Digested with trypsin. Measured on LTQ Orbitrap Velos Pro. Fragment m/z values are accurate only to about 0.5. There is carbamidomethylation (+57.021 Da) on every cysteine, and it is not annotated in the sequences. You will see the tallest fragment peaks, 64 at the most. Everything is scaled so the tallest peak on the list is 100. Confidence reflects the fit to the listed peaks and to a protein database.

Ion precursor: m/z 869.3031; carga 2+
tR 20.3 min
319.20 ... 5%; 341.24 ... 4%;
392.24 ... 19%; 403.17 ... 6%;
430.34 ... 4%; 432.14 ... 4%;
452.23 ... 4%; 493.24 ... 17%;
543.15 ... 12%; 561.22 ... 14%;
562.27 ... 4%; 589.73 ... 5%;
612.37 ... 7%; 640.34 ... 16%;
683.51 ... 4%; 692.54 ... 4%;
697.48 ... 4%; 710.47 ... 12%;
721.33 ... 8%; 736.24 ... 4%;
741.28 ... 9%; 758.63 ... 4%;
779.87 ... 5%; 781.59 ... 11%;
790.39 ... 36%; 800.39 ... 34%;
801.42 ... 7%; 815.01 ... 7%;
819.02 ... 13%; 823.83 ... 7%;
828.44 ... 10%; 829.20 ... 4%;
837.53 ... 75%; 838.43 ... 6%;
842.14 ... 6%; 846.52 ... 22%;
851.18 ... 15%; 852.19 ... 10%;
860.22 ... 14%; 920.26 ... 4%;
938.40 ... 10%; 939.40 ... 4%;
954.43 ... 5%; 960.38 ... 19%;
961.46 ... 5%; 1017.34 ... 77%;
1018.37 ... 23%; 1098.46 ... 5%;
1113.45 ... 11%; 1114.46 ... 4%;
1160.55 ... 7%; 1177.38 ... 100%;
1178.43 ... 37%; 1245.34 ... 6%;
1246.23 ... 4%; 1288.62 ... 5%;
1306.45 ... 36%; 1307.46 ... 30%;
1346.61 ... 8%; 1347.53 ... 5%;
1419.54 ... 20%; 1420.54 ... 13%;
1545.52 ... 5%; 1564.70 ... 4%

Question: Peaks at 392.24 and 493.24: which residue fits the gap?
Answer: A difference of 101.00 is observed; it matches threonine (T), residue mass 101.05.

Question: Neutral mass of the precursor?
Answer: 1736.592 Da, from (m/z − 1.00728) × 2.

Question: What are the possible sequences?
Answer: TGCLECGCCM[+15.9949]TGCR
Match confidence: secure

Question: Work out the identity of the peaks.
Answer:
ion	m/z
b3	319.20
y3	392.24
b4	432.14
y4	493.24
b5-H2O	543.15
b5	561.22
b5 isotope	562.27
y5	640.34
y11++	710.47
b6	721.33
y12++	790.39
y6	800.39
y6 isotope	801.42
y13++	819.02
prec-H2O++	860.22
b8-H2O	920.26
b8	938.40
b8 isotope	939.40
y7	960.38
y7 isotope	961.46
y8	1017.34
y8 isotope	1018.37
b9	1098.46
y9	1177.38
y9 isotope	1178.43
b10	1245.34
b10 isotope	1246.23
y10	1306.45
y10 isotope	1307.46
b11	1346.61
b11 isotope	1347.53
y11	1419.54
y11 isotope	1420.54
b13-H2O	1545.52

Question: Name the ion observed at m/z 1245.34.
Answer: What appears at m/z 1245.34 is b10, namely the first 10 residues (TGCLECGCCM), charge 1+.

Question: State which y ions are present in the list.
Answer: y3, y4, y5, y6, y7, y8, y9, y10, y11, y12 and y13.

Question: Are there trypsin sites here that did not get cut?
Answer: The peptide contains none.